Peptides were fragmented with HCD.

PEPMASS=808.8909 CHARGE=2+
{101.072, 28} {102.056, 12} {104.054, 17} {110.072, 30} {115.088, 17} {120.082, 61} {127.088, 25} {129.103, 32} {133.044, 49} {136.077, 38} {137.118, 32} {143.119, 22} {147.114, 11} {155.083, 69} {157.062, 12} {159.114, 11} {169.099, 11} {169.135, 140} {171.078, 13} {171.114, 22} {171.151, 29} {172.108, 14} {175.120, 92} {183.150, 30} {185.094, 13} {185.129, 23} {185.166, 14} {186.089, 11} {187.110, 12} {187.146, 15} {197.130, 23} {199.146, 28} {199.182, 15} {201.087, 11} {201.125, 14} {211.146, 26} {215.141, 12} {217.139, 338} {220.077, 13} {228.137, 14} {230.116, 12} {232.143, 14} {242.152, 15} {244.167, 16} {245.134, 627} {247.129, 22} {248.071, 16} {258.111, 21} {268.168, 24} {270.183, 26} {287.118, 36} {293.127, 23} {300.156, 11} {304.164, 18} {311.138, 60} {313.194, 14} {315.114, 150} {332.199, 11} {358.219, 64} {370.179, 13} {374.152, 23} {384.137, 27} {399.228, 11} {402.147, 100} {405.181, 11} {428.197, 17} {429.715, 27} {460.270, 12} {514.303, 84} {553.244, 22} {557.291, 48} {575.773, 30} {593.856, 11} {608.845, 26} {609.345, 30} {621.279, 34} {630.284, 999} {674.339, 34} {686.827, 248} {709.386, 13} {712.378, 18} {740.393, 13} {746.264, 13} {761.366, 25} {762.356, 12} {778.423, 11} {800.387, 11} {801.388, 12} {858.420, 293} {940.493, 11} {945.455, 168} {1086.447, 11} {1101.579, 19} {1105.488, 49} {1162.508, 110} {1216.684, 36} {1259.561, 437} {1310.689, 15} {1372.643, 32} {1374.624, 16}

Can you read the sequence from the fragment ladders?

Since the precursor at m/z 808.8909 has charge 2+, its neutral mass is 1615.767 Da.

Take water plus a proton (19.018) as the start and read the y series from the C-terminus:
y1 175.120: +156.102 = R
y2 304.164: +129.044 = E
y4 514.303: +210.139 = a gap that could be L/I + P
y5 674.339: +160.036 = C(+57.02)
y6 761.366: +87.027 = S
y7 858.420: +97.054 = P
y8 945.455: +87.035 = S
y9 1105.488: +160.033 = C(+57.02)
y10 1162.508: +57.020 = G
y11 1259.561: +97.053 = P
y12 1372.643: +113.082 = L/I
Step from the last y ion to MH+: 244.13 = a gap that could be F + P, or L/I + M

b series, read from the N-terminus, starting from a proton (1.007):
b2 245.134: +244.127 = a gap that could be F + P, or L/I + M
b3 358.219: +113.085 = L/I

What the steps support is (244.127 Da)LPGC(+57.02)SPSC(+57.02)(210.139 Da)ER; they leave the rest open. L = Leu or Ile.

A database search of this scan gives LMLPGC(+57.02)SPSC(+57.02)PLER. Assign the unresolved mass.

244.127 Da is LM, whose residues add up to 244.125.
210.139 Da is PL, whose residues add up to 210.137.
Calculated mass 1615.752 Da; observed 1615.767 Da.

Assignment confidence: very strong, 99%
Ions assigned: 630.28 (y11++); 245.13 (b2); 1259.56 (y11); 217.14 (a2); 858.42 (y7); 686.83 (y12++); 945.46 (y8); 315.11 (int PGC(+57.02)); 1162.51 (y10); 402.15 (int PGC(+57.02)S); 175.12 (y1); 514.30 (y4); 155.08 (int PG); 358.22 (b3); 1105.49 (y9); 133.04 (imm. C(cam)); 621.28 (y11-H2O++); 674.34 (y5); 1372.64 (y12); 183.15 (int LP-CO); 429.72 (y7++); 211.15 (int LP); 761.37 (y6); 127.09 (int PG-CO); 268.17 (int LPG); 553.24 (y9++); 304.16 (y2); 428.20 (int LPGC(+57.02)); 104.05 (imm. M); 248.07 (int C(+57.02)S); 185.09 (int SP); 220.08 (int C(+57.02)S-CO); 102.06 (imm. E)